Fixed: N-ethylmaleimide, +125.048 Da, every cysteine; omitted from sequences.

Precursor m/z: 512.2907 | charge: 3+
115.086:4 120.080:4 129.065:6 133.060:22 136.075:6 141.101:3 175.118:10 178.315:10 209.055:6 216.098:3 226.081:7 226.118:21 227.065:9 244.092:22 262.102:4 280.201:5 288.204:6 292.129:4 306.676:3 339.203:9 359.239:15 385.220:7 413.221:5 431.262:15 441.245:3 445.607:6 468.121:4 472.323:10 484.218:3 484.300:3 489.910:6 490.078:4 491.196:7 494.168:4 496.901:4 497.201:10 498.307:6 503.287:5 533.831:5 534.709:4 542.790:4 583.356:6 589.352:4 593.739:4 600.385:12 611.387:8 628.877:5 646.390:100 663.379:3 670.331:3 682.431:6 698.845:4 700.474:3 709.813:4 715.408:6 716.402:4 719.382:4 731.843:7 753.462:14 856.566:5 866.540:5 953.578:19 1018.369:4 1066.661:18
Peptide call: DQPQISLAALITHK
Reliability: 0.99
Molecular formula: C68H115N19O21
Calculated monoisotopic mass: 1533.8515 Da
Share of listed intensity explained: 51%
Bond coverage: 9 of 13
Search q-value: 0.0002
Labelled peaks: [(216.10, "a2"), (226.08, "b2-H2O"), (226.12, "QP internal"), (227.07, "b2-NH3"), (244.09, "b2"), (339.20, "PQI internal"), (385.22, "y3"), (431.26, "y12³⁺"), (498.31, "y4"), (533.83, "y10²⁺"), (589.35, "y11-NH3²⁺"), (611.39, "y5"), (646.39, "y12²⁺"), (682.43, "y6"), (753.46, "y7"), (866.54, "y8"), (953.58, "y9"), (1066.66, "y10")]

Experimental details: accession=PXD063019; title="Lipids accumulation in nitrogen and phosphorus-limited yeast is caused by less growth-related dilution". The study covers Yarrowia lipolytica and Rhodotorula toruloides. The sample: strain: IFO0880; material: cells; method: label-free data-dependent acquisition, Orbitrap Fusion Lumos. The sample was digested using trypsin. Fragmentation type: HCD.